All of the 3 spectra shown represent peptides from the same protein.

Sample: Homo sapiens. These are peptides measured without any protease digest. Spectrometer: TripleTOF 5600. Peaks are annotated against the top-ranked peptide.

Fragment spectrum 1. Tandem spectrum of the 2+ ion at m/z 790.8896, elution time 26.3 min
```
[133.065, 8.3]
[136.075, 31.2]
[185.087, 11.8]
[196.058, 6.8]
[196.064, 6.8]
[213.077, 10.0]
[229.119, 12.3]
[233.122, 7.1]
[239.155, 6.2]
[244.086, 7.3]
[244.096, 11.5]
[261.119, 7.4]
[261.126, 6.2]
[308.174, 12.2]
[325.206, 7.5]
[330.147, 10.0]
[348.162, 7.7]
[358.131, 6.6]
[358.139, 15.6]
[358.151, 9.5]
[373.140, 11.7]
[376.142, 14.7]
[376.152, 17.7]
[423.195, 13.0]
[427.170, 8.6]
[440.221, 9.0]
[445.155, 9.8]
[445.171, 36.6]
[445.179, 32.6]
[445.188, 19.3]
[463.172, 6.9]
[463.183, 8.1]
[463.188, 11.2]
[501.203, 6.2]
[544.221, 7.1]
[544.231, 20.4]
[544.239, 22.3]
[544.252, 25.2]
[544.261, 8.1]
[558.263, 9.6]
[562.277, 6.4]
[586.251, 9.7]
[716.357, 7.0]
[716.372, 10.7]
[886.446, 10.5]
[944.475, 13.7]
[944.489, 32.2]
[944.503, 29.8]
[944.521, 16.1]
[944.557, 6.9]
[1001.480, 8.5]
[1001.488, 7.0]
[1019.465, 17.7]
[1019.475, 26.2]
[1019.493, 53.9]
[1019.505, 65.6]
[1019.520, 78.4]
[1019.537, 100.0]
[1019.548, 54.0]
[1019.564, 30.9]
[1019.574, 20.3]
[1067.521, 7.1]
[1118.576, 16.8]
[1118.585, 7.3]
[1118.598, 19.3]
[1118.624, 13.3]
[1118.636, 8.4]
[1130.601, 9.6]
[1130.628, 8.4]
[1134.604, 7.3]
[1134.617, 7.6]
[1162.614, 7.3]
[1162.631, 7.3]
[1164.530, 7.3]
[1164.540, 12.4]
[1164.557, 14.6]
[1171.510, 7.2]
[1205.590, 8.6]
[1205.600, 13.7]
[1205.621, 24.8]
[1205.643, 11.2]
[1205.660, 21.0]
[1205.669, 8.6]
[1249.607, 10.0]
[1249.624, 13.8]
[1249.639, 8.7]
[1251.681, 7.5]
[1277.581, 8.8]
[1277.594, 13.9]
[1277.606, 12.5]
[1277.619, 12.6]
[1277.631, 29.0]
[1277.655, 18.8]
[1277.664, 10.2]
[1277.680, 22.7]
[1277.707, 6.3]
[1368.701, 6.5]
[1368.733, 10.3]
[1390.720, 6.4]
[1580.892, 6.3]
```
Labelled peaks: 136.075 [imm(Y)], 348.162 [a3], 358.139 [b3-H2O], 376.152 [b3], 440.221 [int(PARD)], 445.171 [b4-H2O], 463.183 [b4], 544.239 [b5-H2O], 716.372 [int(PARDYL)], 886.446 [b8], 1001.480 [b9], 1019.520 [y9], 1118.585 [y10], 1164.530 [b10], 1205.621 [y11], 1249.624 [a11], 1277.619 [b11], 1368.701 [y12], 1390.720 [b12]
Proposed peptide: DPYSVPARDYLIDG (near certain, 99%)

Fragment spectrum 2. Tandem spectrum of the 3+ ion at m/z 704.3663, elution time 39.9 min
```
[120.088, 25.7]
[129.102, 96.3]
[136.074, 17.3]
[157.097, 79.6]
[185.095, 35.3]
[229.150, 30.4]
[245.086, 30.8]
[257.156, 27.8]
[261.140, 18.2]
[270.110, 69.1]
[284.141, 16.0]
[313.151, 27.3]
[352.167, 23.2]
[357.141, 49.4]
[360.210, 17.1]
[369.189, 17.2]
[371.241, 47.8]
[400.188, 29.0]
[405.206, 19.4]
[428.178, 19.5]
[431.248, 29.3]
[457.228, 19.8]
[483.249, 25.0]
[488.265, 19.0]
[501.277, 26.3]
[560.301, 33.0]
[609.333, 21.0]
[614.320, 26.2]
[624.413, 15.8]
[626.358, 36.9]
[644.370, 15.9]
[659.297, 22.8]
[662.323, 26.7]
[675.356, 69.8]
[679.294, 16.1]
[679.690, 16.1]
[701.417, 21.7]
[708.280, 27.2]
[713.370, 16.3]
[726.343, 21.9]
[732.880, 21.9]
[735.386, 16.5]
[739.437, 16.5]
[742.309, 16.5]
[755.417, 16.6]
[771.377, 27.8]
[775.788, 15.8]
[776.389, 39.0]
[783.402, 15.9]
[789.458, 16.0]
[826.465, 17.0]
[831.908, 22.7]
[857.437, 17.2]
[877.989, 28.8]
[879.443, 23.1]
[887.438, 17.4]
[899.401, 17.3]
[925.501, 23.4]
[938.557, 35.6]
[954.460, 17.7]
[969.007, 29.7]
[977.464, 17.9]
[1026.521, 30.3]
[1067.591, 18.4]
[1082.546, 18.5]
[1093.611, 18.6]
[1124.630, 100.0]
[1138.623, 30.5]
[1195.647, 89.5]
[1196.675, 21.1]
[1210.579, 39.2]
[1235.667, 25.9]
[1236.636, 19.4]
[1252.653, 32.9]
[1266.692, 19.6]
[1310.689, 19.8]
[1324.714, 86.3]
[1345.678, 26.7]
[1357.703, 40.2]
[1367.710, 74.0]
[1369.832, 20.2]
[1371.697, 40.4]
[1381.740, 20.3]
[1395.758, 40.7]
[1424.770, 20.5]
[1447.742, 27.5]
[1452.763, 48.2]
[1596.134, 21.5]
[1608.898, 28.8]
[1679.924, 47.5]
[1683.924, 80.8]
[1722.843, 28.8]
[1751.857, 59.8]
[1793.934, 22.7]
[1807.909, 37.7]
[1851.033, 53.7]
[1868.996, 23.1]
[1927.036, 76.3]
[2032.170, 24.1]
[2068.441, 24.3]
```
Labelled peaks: 157.097 [a2], 185.095 [b2], 270.110 [int(PGD)], 357.141 [b4], 360.210 [y4], 400.188 [a5], 428.178 [b5], 431.248 [y5], 560.301 [y6], 662.323 [b13 2+], 675.356 [y7], 742.309 [b8], 771.377 [y8-NH3], 776.389 [b15 2+], 831.908 [b16-H2O 2+], 877.989 [y17 2+], 969.007 [b19 2+], 1082.546 [b11], 1210.579 [b12], 1369.832 [y13], 1608.898 [y15-H2O], 1683.924 [y16], 1751.857 [b17], 1927.036 [y19]
Proposed peptide: SPGDAGEQAIRQILDEAGKVG (near certain, 99%)

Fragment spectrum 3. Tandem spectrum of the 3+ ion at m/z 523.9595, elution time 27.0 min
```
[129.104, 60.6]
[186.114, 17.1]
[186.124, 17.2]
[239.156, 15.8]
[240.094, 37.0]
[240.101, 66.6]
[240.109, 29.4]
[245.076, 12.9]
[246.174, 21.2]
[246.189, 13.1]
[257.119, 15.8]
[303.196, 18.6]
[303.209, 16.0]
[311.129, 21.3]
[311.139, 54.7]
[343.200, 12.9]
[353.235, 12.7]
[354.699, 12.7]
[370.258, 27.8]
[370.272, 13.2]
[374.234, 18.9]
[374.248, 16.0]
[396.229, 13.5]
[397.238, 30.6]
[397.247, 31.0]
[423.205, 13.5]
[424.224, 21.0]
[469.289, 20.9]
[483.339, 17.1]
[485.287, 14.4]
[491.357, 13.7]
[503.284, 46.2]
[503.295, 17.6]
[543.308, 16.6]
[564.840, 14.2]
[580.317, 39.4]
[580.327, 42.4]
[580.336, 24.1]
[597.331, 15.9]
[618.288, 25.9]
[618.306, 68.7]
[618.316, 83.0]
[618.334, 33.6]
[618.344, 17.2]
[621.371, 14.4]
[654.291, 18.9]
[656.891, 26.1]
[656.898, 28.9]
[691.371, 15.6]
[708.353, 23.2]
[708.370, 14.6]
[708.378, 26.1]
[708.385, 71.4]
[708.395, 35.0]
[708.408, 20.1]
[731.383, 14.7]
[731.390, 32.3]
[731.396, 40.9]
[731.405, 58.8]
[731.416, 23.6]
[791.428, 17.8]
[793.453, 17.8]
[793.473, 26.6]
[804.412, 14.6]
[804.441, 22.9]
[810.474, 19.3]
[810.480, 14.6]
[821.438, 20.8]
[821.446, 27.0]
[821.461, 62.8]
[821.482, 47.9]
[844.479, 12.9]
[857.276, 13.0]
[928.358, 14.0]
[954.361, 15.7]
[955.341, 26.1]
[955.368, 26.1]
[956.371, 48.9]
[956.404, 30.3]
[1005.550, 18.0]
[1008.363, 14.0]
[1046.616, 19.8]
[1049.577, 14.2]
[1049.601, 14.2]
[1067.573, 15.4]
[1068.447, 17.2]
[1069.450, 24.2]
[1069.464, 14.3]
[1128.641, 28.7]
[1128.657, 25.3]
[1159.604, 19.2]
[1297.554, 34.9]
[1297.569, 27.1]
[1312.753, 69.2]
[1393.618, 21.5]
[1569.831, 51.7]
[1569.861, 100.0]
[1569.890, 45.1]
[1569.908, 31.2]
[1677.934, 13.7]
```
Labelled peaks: 240.101 [b2-H2O], 246.174 [y2], 303.209 [y3], 311.139 [b3-H2O], 354.699 [b6-H2O 2+], 374.234 [y4], 424.224 [b4-H2O], 469.289 [int(QAIR)], 485.287 [y5-H2O], 503.284 [y5], 564.840 [y10 2+], 580.317 [b5-H2O], 618.306 [y6], 621.371 [y11 2+], 656.891 [y12 2+], 708.378 [b6-H2O], 731.396 [y7], 821.461 [b7-H2O], 844.479 [y8], 1049.577 [b9-H2O], 1067.573 [b9], 1128.641 [y10], 1312.753 [y12], 1569.861 [parent]
Proposed peptide: EQAIRQILDEAGKV (near certain, 99%)

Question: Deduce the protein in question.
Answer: Vinculin (VCL, P18206).

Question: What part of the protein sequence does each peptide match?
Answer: DPYSVPARDYLIDG (98-111), SPGDAGEQAIRQILDEAGKVG (290-310), EQAIRQILDEAGKV (296-309).

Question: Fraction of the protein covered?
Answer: Covered residues: 35/1134 (3%).